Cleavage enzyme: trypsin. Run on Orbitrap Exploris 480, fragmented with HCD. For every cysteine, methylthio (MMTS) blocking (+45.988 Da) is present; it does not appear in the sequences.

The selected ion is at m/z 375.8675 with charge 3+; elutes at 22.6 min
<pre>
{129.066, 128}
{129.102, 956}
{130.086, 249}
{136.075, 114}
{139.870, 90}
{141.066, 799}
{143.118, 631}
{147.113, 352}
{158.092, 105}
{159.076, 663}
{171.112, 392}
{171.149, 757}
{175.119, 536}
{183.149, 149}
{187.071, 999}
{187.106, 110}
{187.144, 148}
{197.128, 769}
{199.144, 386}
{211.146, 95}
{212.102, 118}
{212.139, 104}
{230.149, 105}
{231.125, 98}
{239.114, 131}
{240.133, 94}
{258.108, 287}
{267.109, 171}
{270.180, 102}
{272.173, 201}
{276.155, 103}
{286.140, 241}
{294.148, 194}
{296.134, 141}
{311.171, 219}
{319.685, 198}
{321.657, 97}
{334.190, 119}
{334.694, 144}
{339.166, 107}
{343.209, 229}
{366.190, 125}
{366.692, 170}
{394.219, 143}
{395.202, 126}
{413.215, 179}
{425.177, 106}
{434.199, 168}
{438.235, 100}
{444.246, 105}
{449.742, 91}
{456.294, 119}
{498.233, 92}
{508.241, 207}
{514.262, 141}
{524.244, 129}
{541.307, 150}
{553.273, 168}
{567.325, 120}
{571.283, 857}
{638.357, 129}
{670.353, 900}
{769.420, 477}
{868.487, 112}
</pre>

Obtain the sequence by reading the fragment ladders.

A precursor at m/z 375.8675 with charge 3+ means a neutral mass of 1124.581 Da.

From the C-terminus, the y series, with water plus one proton (19.018) as its origin:
y1 147.113: +128.095 = K
y2 276.155: +129.042 = E
y3 413.215: +137.060 = H
y4 514.262: +101.047 = T
y5 571.283: +57.021 = G
y6 670.353: +99.070 = V
y7 769.420: +99.067 = V
y8 868.487: +99.067 = V
Gap between the last y ion and the whole peptide (MH+): 257.10 = possibly A + W, or E + Q (order not shown)

b fragments, read from the N-terminus, starting with one proton (1.007):
b? 187.071: +186.064 = possibly W, or A + D, or E + G (order not shown)
b? 258.108: +71.037 = A

What the steps support is [186.064]AVVVGTHEK; they leave the rest open.

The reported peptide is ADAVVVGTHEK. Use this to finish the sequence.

The gap of 186.064 is AD, calculated 186.064.
Whole peptide: calculated 1124.583 Da, measured 1124.581.

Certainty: 0.99
Interpreted peaks:
129.102,y1-H2O
130.086,y1-NH3
147.113,y1
159.076,a2
187.071,b2
258.108,b3
270.180,internal AVV
276.155,y2
286.140,internal DAV
296.134,internal GTH
339.166,b4-H2O
395.202,y3-H2O
413.215,y3
425.177,internal GTHE
438.235,b5-H2O
514.262,y4
553.273,y5-H2O
571.283,y5
670.353,y6
769.420,y7
868.487,y8